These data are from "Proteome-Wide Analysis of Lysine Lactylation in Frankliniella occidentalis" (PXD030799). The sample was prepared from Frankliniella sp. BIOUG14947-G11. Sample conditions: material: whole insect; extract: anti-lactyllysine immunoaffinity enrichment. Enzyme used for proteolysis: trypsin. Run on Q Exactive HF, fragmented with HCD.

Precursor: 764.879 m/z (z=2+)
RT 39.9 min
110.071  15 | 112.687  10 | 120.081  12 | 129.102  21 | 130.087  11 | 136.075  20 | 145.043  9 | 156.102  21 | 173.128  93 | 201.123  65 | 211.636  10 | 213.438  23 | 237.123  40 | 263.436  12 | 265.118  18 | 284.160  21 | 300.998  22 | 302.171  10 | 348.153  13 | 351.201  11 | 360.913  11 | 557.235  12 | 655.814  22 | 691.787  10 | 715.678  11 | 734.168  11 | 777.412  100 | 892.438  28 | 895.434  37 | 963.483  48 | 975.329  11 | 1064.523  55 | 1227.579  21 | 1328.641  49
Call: TVTYTADPK[Lactyl]EGFK
Match confidence: very likely
Elemental formula: C69H105N15O24; Monoisotopic mass: 1527.7457 Da; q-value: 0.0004; Observed mass: 1527.743 Da; Order not shown by the fragments: T1-V2, P8-E10, G11-K13
Peak identities: y3 at 351.201 | y6 at 777.412 | y7 at 892.438 | y8 at 963.483 | y9 at 1064.523 | y10 at 1227.579 | y11 at 1328.641 | b2 at 201.123 | b3 at 302.171 | y1-H2O at 129.102 | y1-NH3 at 130.087 | y11-H2O^2+ at 655.814 | b3-H2O at 284.160 | a2 at 173.128 | int TY-CO at 237.123 | int TY at 265.118 | immonium F at 120.081 | immonium Y at 136.075